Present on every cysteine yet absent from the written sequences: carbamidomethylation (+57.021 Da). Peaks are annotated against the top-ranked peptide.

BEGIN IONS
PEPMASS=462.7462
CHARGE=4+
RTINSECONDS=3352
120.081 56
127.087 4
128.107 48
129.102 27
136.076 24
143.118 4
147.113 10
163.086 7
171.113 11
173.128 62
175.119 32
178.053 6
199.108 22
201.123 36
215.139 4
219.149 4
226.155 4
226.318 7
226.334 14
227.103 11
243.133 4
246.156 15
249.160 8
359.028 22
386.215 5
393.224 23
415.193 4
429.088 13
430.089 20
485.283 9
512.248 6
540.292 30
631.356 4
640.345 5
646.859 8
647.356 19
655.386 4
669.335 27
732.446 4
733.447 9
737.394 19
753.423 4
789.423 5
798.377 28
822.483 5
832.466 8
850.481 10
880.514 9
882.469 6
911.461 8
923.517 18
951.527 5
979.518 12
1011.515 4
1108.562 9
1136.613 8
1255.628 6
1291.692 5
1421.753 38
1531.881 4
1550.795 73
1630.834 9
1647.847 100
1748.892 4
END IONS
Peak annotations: 120.081 (F immonium), 171.113 (int(TP-CO)), 173.128 (a_2), 175.119 (y_1), 199.108 (int(TP)), 201.123 (b_2), 215.139 (int(LE-CO)), 226.155 (int(PK)), 227.103 (int(PE)), 243.133 (int(LE)), 246.156 (y_2), 393.224 (y_3), 415.193 (int(EER)), 512.248 (int(PEER)), 540.292 (y_4), 646.859 (y_10++), 669.335 (y_5), 737.394 (int(PEERPK)), 798.377 (y_6), 911.461 (y_7), 1136.613 (y_9), 1421.753 (y_11), 1550.795 (y_12), 1630.834 (y_13-NH3), 1647.847 (y_13), 1748.892 (y_14)
Peptide call: VTPEERPKLEEFFAR
Est. probability: 99%
Modified residues: none; Theoretical neutral mass: 1846.9577 Da; Explained intensity: 62%; Organism: Rattus norvegicus; Precursor neutral mass: 1846.956 Da; Order taken from the database: P7-K8

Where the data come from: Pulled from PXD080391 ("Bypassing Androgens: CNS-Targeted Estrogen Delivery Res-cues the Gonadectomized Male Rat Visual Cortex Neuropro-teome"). Source species: Rattus norvegicus. Sample conditions: strain: Brown Norway; material: visual cortex. Cleaved with trypsin. MS/MS acquired on Orbitrap Exploris 480.